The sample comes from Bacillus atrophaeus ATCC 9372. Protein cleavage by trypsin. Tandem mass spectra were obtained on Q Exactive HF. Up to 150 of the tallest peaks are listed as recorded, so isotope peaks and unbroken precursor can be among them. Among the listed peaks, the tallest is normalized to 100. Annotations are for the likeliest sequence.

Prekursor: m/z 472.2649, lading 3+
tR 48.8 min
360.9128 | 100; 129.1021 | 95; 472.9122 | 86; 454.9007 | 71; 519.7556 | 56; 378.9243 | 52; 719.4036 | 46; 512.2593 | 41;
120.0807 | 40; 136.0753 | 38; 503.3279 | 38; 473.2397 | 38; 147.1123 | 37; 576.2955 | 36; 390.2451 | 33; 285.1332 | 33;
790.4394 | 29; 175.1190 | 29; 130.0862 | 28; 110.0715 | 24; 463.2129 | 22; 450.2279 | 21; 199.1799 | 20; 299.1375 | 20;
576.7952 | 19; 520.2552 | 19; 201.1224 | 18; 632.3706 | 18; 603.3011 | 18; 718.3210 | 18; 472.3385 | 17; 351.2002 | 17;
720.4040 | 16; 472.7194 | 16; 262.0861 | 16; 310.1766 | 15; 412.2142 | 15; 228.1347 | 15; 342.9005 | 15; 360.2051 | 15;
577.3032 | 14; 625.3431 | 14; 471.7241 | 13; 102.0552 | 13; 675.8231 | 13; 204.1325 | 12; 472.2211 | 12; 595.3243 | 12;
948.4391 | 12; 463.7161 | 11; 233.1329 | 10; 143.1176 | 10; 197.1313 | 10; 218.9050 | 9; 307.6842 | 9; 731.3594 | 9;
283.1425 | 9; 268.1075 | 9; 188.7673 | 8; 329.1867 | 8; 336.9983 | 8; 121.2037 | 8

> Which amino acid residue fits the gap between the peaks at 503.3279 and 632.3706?
Gap 129.0427: glutamate (E), residue mass 129.0426.

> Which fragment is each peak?
y1 at 175.1190 | y3 at 390.2451 | y4 at 503.3279 | y5 at 632.3706 | y6 at 719.4036 | y6^2 at 360.2051 | y7 at 790.4394 | b2 at 285.1332 | b5 at 512.2593 | b6 at 625.3431 | y5-18^2 at 307.6842 | y6-18^2 at 351.2002 | GGL internal at 228.1347 | imm. E at 102.0552 | imm. H at 110.0715 | imm. F at 120.0807 | y6 M+1 at 720.4040

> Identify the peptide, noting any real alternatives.
FHGGLIASEISKR (prob. 99%)

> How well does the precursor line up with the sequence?
Using the theoretical m/z of 472.2649, one obtains an error of 0.0 ppm.

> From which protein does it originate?
FAD-dependent disulfide oxidoreductase (BATR1942_09355, A0ABN3ZC93), residues 309 to 321.

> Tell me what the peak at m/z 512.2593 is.
The ion observed at m/z 512.2593 is b5. It represents the first 5 residues (FHGGL), charge 1+.

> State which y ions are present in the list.
y1, y3, y4, y5, y6 and y7.